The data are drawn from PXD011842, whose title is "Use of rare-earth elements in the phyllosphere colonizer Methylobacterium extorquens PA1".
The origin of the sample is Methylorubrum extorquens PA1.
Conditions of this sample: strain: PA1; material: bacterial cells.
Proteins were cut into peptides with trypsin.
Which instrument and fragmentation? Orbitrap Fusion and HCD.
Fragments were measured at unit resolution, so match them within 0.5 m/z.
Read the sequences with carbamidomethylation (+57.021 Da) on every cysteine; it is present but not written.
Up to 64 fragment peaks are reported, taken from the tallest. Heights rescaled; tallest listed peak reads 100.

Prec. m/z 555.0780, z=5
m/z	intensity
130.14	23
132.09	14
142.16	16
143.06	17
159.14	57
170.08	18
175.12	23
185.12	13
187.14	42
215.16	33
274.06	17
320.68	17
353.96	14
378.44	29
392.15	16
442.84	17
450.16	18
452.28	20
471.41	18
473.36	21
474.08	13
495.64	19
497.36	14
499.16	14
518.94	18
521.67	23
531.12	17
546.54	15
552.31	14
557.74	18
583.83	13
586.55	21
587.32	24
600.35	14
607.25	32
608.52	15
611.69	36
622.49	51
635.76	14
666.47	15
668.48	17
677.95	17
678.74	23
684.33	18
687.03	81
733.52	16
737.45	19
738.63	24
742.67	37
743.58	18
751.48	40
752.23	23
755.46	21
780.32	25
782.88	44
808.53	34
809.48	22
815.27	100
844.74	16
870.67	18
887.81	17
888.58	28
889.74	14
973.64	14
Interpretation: ITDPWREVSWEEAINHAASEFKR [99%]
PTMs: none; Molecular formula: C124H183N35O38; Calculated monoisotopic mass: 2770.3463 Da; Precursor neutral mass: 2770.354 Da; Order not shown by the fragments: I1-T2, D3-P4, W5-V8, A13-N15, S19-E20, F21-K22
Peaks accounted for: {"imm. W": 159.14, "y1": 175.12, "a2": 187.14, "b2": 215.16, "y3": 450.16, "y8^2+": 473.36, "y11^2+": 622.49, "y5": 666.47, "y12^2+": 687.03, "y6": 737.45, "y13^2+": 751.48, "y19^3+": 782.88, "y7": 808.53, "y7 M+1": 809.48, "y14^2+": 844.74, "y15^2+": 887.81, "b16-18^2+": 973.64}